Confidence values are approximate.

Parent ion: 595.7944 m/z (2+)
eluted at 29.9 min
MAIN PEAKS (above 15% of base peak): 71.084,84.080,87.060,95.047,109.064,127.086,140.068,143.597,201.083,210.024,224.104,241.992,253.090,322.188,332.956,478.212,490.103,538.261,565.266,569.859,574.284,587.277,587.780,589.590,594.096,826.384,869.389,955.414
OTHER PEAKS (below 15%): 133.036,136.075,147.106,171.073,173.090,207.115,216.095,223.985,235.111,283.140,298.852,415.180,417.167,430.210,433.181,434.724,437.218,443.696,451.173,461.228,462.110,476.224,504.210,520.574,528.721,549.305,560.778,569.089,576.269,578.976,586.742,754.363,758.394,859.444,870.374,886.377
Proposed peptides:
1. (carb)-C(cam)KTAIHDFR (confidence 60%)
2. C(cam)K(carb)TAIHDFR (confidence 30%)
Localization is not certain.
Species: Haloferax mediterranei
Peaks accounted for (best match):
y4 574.284
y2 322.188
p-17^2 13C 587.780
K-17 immonium 84.080
p-17^2 587.277
b7 869.389
y6 758.394
y7 859.444
y3 437.218
b6 754.363
b3-18 415.180
b3 433.181

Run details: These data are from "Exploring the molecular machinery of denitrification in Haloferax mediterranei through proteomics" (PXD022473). The sample material stems from Haloferax mediterranei ATCC 33500. Sample details: strain: R-4 (ATCC 33500); material: membrane fraction (detergent micelles); genotype: wild type; treatment: anaerobic with 50 mM nitrate (denitrifying); time: 6 days anaerobic incubation; medium: 20% salt water with 0.5% yeast extract; extract: Triton X-100 solubilised membrane proteins; method: reversed-phase peptide LC, positive ESI QTOF, Auto MS/MS. The peptides result from digestion with trypsin. Acquired with CID fragmentation.